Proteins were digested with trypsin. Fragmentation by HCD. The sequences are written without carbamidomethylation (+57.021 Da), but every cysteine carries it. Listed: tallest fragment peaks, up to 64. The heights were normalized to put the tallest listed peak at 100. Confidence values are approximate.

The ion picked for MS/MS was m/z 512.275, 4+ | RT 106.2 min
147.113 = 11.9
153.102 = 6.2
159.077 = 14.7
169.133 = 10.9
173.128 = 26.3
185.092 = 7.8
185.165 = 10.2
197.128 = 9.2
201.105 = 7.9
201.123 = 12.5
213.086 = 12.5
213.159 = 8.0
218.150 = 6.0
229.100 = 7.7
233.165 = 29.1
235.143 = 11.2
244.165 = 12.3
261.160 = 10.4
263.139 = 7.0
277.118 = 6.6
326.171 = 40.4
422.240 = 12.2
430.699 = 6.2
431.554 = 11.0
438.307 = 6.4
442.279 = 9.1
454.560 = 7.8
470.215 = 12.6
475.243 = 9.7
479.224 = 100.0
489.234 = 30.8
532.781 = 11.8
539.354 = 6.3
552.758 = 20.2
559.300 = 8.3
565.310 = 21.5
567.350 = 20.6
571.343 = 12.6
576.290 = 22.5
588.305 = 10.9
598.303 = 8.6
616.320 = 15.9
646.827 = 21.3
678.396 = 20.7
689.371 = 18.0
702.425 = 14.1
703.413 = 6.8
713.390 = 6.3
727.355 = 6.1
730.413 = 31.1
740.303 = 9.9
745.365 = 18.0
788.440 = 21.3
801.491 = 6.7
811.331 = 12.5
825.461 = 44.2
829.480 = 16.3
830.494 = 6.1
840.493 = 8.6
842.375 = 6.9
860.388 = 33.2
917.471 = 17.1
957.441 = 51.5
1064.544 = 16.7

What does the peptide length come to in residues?
It contains 18 residues.

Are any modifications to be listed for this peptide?
Negative.

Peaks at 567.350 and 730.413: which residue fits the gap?
The residue mass of tyrosine (Y) is 163.063, which matches the gap of 163.063.

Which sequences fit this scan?
- KIPVEYVLFPDEGHGFAK (high)

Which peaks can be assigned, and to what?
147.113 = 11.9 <y(1)>
153.102 = 6.2 <unknown>
159.077 = 14.7 <unknown>
169.133 = 10.9 <unknown>
173.128 = 26.3 <unknown>
185.092 = 7.8 <unknown>
185.165 = 10.2 <unknown>
197.128 = 9.2 <unknown>
201.105 = 7.9 <unknown>
201.123 = 12.5 <y(2)-NH3>
213.086 = 12.5 <unknown>
213.159 = 8.0 <unknown>
218.150 = 6.0 <y(2)>
229.100 = 7.7 <unknown>
233.165 = 29.1 <unknown>
235.143 = 11.2 <unknown>
244.165 = 12.3 <unknown>
261.160 = 10.4 <unknown>
263.139 = 7.0 <unknown>
277.118 = 6.6 <unknown>
326.171 = 40.4 <internal PVE>
422.240 = 12.2 <y(4)>
430.699 = 6.2 <y(8) 2+>
431.554 = 11.0 <unknown>
438.307 = 6.4 <b(4)>
442.279 = 9.1 <unknown>
454.560 = 7.8 <unknown>
470.215 = 12.6 <y(9)-H2O 2+>
475.243 = 9.7 <unknown>
479.224 = 100.0 <y(9) 2+>
489.234 = 30.8 <internal PVEY>
532.781 = 11.8 <unknown>
539.354 = 6.3 <a(5)>
552.758 = 20.2 <y(10) 2+>
559.300 = 8.3 <y(5)>
565.310 = 21.5 <unknown>
567.350 = 20.6 <b(5)>
571.343 = 12.6 <unknown>
576.290 = 22.5 <unknown>
588.305 = 10.9 <internal PVEYV>
598.303 = 8.6 <unknown>
616.320 = 15.9 <y(6)>
646.827 = 21.3 <unknown>
678.396 = 20.7 <unknown>
689.371 = 18.0 <unknown>
702.425 = 14.1 <unknown>
703.413 = 6.8 <unknown>
713.390 = 6.3 <b(6)-NH3>
727.355 = 6.1 <y(7)-H2O>
730.413 = 31.1 <b(6)>
740.303 = 9.9 <unknown>
745.365 = 18.0 <y(7)>
788.440 = 21.3 <unknown>
801.491 = 6.7 <a(7)>
811.331 = 12.5 <unknown>
825.461 = 44.2 <unknown>
829.480 = 16.3 <b(7)>
830.494 = 6.1 <unknown>
840.493 = 8.6 <unknown>
842.375 = 6.9 <y(8)-H2O>
860.388 = 33.2 <y(8)>
917.471 = 17.1 <unknown>
957.441 = 51.5 <y(9)>
1064.544 = 16.7 <unknown>

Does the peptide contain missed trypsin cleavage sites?
Total missed: 1 (after K1).

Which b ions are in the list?
b4, b5, b6 and b7.

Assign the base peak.
Peak at m/z 479.224, assigned y(9) 2+: the last 9 residues (PDEGHGFAK), charge 2+.